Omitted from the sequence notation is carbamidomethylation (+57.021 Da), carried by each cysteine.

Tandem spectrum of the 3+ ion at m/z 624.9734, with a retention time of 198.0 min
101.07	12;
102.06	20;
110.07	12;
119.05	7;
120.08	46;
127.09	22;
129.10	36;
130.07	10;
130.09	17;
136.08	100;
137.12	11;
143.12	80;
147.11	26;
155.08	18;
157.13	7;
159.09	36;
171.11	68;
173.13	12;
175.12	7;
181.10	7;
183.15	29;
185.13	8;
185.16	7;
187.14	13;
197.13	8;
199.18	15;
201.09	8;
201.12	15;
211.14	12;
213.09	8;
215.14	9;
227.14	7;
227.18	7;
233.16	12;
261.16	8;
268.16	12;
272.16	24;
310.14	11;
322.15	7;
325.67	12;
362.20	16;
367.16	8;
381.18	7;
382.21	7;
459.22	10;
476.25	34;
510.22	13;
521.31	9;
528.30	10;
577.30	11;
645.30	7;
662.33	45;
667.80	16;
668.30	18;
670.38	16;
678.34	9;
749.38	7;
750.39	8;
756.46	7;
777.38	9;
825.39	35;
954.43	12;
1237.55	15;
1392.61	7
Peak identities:
ion	m/z
Imm-Q	101.07
Imm-E	102.06
int. GP-CO	127.09
y1-H2O	129.10
y1-NH3	130.09
Imm-Y	136.08
a2	143.12
y1	147.11
int. GP	155.08
Imm-W	159.09
b2	171.11
int. VT-CO	173.13
int. PL-CO	183.15
int. AE	201.09
int. VT	201.12
int. PL	211.14
int. PD	213.09
int. PLG	268.16
b3	272.16
int. PPD	310.14
y3	362.20
int. GPPD	367.16
int. PPDA	381.18
y4-NH3	459.22
y4	476.25
int. PPDAE	510.22
b6-H2O	521.31
int. PLGPPD	577.30
y5-NH3	645.30
y5	662.33
y11^2	667.80
y11^2 iso1	668.30
y6	825.39
y7	954.43
y10	1237.55
First choice: AVTPLGPPDAEYWNSQK (99%)
PTMs: none | Monoisotopic mass: 1871.9054 Da | Source protein: HLA class II histocompatibility antigen, DQ beta 1 chain (HLA-DQB1, P01920) | Protein positions: 81-97 | Species: Homo sapiens | Stretches of unproven order: A1-V2, P4-G6, P8-A10, S15-Q16

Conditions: Species of origin: Homo sapiens. Experimental condition: material: formalin-fixed paraffin-embedded tumor tissue; clinical group: diffuse large B-cell lymphoma; mixed: patient tumor and super-SILAC cell line standard; extract: tryptic peptides, strong anion exchange fractionation. For digestion, trypsin was used. Peptides were fragmented with HCD.